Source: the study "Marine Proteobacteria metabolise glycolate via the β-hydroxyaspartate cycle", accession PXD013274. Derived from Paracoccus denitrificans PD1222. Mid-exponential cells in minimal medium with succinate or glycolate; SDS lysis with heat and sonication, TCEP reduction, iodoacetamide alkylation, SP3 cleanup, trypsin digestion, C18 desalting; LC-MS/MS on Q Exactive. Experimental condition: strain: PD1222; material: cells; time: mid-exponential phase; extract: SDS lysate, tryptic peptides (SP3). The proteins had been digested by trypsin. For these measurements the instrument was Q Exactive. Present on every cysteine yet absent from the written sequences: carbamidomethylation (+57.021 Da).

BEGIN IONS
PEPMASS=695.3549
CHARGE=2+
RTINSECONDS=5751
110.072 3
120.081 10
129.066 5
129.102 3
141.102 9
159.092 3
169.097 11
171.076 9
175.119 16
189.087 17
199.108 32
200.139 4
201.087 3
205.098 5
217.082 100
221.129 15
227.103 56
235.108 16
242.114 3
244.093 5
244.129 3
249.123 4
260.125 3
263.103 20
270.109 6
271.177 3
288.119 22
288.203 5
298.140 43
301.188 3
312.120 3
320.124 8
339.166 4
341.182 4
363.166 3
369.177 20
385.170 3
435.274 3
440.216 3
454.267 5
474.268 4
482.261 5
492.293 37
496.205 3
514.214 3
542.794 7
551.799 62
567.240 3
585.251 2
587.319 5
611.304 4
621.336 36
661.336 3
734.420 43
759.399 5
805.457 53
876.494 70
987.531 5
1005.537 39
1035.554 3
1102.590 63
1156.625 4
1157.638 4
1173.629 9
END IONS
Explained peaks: 175.119 y1 +R | 288.203 y2 +L | 435.274 y3 +F | 492.293 y4 +G | 621.336 y5 +E | 734.420 y6 +L | 805.457 y7 +A | 876.494 y8 +A | 1005.537 y9 +E | 1102.590 y10 +P | 551.799 y10 2+ | 1173.629 y11 +A | 587.319 y11 2+ | 217.082 b2 +TD | 288.119 b3 +A | 385.170 b4 +P | 514.214 b5 +E | 585.251 b6 +A | 271.177 y2-NH3 | 987.531 y9-H2O | 542.794 y10-H2O 2+ | 270.109 b3-H2O | 496.205 b5-H2O | 567.240 b6-H2O | 189.087 a2 | 260.125 a3 | 141.102 int. AP-CO | 169.097 int. AP | 199.108 int. PE-CO | 201.087 int. EA | 205.098 int. GF | 227.103 int. PE | 298.140 int. APE | 369.177 int. APEA | 482.261 int. PEAAL | 611.304 int. PEAALE | 120.081 imm. F
Match: TDAPEAALEGFLR
Probability correct: 99%
Elemental formula: C61H96N16O21; Theoretical neutral mass: 1388.6936 Da; Error: +1.2 ppm; Share of listed intensity explained: 85%; From protein: Glycine--tRNA ligase beta subunit (glyS, A1AZF8); Species: Paracoccus denitrificans; Observed mass: 1388.695 Da; Stretches of unproven order: T1-D2
Probably mixed in: TFNIAGAHIGNLIVADEGLR (3+), giving 249.123 b2 | 363.166 b3 | 474.268 y4 | 759.399 y7 | 1156.625 y11